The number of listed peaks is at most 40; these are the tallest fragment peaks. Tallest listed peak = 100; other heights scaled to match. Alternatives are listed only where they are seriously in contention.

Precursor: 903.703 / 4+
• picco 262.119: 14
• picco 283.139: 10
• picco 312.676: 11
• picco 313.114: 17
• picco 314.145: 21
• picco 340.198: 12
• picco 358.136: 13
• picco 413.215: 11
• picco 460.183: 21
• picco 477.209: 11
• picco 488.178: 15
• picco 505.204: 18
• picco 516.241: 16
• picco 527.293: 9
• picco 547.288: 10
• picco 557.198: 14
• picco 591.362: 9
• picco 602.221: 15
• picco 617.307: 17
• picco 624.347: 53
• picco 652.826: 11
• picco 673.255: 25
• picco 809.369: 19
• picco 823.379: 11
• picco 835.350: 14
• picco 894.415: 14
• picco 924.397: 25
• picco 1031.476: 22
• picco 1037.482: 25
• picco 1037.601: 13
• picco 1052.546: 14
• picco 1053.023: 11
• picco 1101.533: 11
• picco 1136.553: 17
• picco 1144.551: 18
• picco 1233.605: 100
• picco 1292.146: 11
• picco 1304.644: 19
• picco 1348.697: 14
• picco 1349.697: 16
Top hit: GADNFNAQVIILNHPGQINAGYAPVLDC(cam)HTAHIA
Chance of being right: 0.90
Next best: -
Formula: C159H243N47O48S | Calculated monoisotopic mass: 3610.7739 Da | Intensity explained: 56% | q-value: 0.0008 | Measured neutral mass: 3610.783 Da | Termini: one end was not made by the enzyme
Annotated peaks:
ion	m/z
internal NF	262.119
internal PGQ	283.139
internal NAQ	314.145
y3	340.198
b4	358.136
internal NAQV	413.215
a5	477.209
b5-17	488.178
b5	505.204
b6-17	602.221
y11^2	617.307
y12^2	652.826
b7-17	673.255
y7	809.369
y8	924.397
y9	1037.482
y20^2	1053.023
y10	1136.553
y11	1233.605
y12	1304.644

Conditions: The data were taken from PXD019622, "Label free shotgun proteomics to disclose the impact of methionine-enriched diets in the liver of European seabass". organism=Dicentrarchus labrax. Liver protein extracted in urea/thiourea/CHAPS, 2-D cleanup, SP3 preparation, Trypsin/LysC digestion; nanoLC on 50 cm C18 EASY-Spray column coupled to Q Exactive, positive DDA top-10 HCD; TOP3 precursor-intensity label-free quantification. Conditions of this sample: material: liver; time: 85 days of feeding. The protease here was trypsin. Instrument = Q Exactive.